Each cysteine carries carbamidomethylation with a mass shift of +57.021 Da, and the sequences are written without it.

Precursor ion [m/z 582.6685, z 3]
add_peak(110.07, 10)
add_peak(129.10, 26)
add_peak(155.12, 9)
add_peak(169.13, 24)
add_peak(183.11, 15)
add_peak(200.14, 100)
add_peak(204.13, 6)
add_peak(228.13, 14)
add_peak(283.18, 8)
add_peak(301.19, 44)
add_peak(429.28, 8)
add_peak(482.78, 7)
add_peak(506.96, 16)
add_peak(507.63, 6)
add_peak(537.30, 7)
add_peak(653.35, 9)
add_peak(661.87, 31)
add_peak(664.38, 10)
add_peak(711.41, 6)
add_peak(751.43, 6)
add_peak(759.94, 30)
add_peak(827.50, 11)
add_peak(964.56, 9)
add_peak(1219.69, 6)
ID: NIPVGSTIHGVELKPGK 0.99
Monoisotopic mass: 1744.9836 Da; Precursor mass error: +0.1 ppm; Share of listed intensity explained: 78%; Cleavages seen: 8 of 16; Residues the ladder does not order: N1-I2, G5-I8, G10-L13, G16-K17
Ion assignments: 110.07 immonium H, 129.10 y1-H2O, 200.14 a2, 204.13 y2, 228.13 b2, 283.18 y3-H2O, 301.19 y3, 429.28 y4, 482.78 y9²⁺, 506.96 y15³⁺, 661.87 y13²⁺, 711.41 y14²⁺, 759.94 y15²⁺, 827.50 y8, 964.56 y9

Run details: Conditions of this sample: material: biological traces on historical clothing; extract: SDS-PAGE single band, trypsin digest. Peptides were generated by digestion with trypsin. Spectra from Orbitrap Astral.